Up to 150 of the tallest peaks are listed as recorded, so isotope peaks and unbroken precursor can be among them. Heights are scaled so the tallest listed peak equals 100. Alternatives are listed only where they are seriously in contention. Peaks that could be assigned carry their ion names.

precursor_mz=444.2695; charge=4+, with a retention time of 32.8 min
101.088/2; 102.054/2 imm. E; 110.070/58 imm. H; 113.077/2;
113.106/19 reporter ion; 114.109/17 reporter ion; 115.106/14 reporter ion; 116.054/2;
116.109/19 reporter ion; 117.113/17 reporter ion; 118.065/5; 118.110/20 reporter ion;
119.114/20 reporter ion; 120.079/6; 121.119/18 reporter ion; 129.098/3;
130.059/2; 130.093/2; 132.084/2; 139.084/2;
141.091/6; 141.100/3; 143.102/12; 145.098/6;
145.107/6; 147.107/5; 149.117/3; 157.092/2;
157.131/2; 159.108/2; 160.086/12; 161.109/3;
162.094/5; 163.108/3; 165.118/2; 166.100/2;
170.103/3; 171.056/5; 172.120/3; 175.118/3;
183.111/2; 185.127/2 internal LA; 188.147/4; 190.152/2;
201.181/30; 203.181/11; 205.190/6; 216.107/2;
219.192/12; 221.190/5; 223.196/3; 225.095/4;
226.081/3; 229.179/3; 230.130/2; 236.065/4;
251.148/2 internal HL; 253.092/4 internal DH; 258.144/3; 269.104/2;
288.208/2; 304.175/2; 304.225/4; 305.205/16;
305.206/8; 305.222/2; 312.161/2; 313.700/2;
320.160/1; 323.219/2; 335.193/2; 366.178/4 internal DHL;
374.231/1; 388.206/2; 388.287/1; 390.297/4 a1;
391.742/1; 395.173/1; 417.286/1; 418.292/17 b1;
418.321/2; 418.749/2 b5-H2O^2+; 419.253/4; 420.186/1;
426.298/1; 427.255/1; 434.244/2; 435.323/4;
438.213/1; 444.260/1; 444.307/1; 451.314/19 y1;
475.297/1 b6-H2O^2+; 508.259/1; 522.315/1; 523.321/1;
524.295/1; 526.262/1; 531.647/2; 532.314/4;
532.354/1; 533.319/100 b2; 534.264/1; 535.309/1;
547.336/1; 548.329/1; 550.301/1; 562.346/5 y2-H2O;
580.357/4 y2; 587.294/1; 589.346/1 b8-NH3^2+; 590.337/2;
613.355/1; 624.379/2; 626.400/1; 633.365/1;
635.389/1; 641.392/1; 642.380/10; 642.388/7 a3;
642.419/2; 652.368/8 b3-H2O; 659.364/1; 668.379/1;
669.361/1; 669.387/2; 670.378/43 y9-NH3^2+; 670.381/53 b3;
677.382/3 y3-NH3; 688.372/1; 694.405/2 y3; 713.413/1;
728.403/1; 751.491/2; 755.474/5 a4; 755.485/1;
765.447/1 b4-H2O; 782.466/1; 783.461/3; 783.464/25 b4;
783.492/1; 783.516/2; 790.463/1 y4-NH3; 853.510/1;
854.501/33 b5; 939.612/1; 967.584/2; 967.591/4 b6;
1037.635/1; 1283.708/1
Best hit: [iTRAQ8plex]-IDHLALLNEK[iTRAQ8plex] (confident)
Molecular formula: C66[13C]14H136N20[15N]2O22
Calculated monoisotopic mass: 1773.0610 Da
Precursor mass error: -6.8 ppm
Share of listed intensity explained: 61%
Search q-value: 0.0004
Species: Mus musculus
Order taken from the database: none

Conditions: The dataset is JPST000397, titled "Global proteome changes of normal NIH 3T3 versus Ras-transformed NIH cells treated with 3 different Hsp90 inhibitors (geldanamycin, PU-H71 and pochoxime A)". The sample originates from Mus musculus. Sample details: material: cultured fibroblast cells; time: 24 h treatment; medium: DMEM with 10% fetal bovine serum; mixed in run: normal NIH-3T3 and Ras-transformed NIH-3T3 cells treated with vehicle (DMSO), geldanamycin, PU-H71 or pochoxime A. Enzymatic digestion was performed using trypsin. Instrument of acquisition: TripleTOF 5600.